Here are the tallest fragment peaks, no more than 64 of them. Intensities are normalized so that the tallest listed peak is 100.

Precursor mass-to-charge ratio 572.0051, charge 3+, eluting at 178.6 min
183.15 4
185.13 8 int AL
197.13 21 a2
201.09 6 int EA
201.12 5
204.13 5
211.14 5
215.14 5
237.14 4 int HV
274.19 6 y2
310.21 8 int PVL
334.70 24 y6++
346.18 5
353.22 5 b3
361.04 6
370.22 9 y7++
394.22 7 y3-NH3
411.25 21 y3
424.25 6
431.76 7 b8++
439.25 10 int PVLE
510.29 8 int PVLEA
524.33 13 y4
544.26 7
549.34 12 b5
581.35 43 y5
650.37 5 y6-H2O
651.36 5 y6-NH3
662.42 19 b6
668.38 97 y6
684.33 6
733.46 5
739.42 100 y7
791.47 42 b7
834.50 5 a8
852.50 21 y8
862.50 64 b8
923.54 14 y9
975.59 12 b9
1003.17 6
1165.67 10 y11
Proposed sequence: (-18.01)-ELKPVLEALASGIHVR
Conf.: moderate

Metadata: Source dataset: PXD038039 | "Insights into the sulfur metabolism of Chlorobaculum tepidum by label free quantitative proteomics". The sample was obtained from Chlorobaculum tepidum TLS. The digest was prepared with trypsin. Frag. method: HCD.